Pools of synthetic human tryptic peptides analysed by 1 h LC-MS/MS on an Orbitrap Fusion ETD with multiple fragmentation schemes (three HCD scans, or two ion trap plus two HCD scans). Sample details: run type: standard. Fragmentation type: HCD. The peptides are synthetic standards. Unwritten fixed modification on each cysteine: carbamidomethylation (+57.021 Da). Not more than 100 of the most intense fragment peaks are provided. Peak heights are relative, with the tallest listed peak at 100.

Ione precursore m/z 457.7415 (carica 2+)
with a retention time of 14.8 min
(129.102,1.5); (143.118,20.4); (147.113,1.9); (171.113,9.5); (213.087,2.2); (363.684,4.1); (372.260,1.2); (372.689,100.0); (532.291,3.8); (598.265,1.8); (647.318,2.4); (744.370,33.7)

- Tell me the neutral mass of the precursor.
  Neutral mass = 2 × (m/z − 1.00728) = 913.468 Da.

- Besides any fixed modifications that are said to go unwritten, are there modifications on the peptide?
  No, nothing to report.

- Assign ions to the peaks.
  147.113 y1 +K, 372.260 y3 +PK, 532.291 y4 +C, 647.318 y5 +D, 744.370 y6 +P, 372.689 y6++, 171.113 b2 +GL, 129.102 y1-H2O, 363.684 y6-H2O++, 143.118 a2, 213.087 internal PD, 598.265 internal PDCPK

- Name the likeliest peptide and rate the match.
  GLPDCPKK 99%

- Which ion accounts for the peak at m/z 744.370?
  What appears at m/z 744.370 is y6, namely the last 6 residues (PDCPKK), charge 1+.